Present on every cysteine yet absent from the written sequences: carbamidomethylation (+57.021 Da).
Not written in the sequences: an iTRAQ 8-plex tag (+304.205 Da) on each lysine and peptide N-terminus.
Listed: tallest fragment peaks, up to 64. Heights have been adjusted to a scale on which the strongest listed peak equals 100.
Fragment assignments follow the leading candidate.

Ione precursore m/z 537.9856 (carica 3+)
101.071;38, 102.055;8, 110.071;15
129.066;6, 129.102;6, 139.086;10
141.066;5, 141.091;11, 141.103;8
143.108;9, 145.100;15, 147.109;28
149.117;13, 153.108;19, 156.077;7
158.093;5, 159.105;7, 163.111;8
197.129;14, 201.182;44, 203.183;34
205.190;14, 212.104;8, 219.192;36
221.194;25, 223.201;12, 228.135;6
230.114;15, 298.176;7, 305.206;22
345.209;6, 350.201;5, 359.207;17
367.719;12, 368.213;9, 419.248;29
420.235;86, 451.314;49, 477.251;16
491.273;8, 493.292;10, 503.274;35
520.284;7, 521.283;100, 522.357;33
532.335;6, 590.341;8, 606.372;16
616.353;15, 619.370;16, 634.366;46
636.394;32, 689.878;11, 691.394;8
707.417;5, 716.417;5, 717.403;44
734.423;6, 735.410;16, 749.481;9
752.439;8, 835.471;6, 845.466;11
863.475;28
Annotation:
451.314	y1 +K
522.357	y2 +A
636.394	y3 +N
749.481	y4 +L
420.235	b1 +D
521.283	b2 +T
634.366	b3 +L
735.410	b4 +T
863.475	b5 +Q
619.370	y3-NH3
503.274	b2-H2O
616.353	b3-H2O
717.403	b4-H2O
845.466	b5-H2O
493.292	a2
606.372	a3
707.417	a4
835.471	a5
212.104	int. TQ-H2O
228.135	int. LN
230.114	int. TQ
101.071	imm Q
Proposed peptide: DTLTQLNAK
Match confidence: secure
Mods: only the fixed ones
Calculated mass: 1610.9453 Da
Explained intensity: 53%
Neutral mass: 1610.935 Da

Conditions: The sample was obtained from Capra hircus. Sample details: strain: Anhui white goat; material: ovary; itraq mix: prepubertal and pubertal ovaries. The sample was digested using trypsin. For these measurements the instrument was Q Exactive HF.